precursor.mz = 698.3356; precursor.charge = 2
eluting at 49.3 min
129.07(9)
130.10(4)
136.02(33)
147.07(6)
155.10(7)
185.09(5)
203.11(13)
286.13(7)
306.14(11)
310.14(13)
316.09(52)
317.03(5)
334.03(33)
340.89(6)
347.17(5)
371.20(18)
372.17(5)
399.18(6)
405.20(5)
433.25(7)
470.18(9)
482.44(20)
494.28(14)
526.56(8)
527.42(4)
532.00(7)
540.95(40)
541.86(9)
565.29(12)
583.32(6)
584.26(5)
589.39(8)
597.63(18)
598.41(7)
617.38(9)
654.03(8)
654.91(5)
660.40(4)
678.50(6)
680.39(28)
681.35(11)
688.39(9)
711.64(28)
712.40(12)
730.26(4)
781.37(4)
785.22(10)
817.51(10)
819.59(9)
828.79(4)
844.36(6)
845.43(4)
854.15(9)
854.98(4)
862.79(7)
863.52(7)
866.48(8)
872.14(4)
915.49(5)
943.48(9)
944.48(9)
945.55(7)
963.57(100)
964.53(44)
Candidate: DSMVPGMLAFAEK, 99%
Precursor mass error: -0.5 ppm
Intensity explained: 47%
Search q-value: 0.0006
Source protein: Phenylalanine--tRNA ligase beta subunit (pheT, B8I1X1)
Protein positions: 552-564
Precursor neutral mass: 1394.657 Da
Explained peaks:
y1-H2O	129.07
y1	147.07
b2-H2O	185.09
b2	203.11
a3	306.14
b3-H2O	316.09
b3	334.03
y3	347.17
b4	433.25
y9 2+	482.44
y4	494.28
y10 2+	532.00
y5	565.29
y11 2+	597.63
y6-H2O	660.40
y6	678.50
y8	866.48
y9	963.57
y9 isotope	964.53

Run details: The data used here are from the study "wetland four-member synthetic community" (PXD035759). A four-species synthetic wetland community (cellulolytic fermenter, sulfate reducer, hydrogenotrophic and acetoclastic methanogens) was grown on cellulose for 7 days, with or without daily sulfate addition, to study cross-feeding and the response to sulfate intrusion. Sample details: organism: Ruminiclostridium cellulolyticum + Desulfovibrio vulgaris + Methanospirillum hungatei + Methanosaeta concilii; strain: H10 + Hildenborough + JF-1 + GP6; material: cells (quad-culture cell pellet); medium: modified VM medium with 10 g/L cellulose. Proteins were digested with trypsin. Instrument = LTQ Orbitrap Elite; fragmentation = HCD. The fragment scans are low resolution (about ±0.5 m/z).